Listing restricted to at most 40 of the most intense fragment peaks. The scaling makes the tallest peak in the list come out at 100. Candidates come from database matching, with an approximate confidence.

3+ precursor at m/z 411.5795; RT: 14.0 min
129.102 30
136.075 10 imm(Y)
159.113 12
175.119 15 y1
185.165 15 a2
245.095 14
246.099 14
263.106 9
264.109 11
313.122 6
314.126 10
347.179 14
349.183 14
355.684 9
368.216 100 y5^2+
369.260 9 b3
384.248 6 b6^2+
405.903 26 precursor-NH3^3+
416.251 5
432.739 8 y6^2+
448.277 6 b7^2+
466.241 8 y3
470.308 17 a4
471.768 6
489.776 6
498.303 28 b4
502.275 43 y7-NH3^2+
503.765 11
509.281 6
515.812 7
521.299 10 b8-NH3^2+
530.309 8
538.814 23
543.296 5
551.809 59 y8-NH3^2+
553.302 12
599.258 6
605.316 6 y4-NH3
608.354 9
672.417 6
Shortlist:
* LVREIRQYR (prob. 99%)
Mass error: +1.4 ppm | Matched intensity: 59% | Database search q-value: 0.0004

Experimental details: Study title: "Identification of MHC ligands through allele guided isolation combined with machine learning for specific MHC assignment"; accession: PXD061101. This one is from Homo sapiens. The sample: strain: LP-1; material: cell line MHC class I immunopeptides; extract: sequential acetonitrile elution (mix). The experiment did not involve protease digestion of the sample. Peptides were fragmented with HCD and the spectra were recorded on Q Exactive.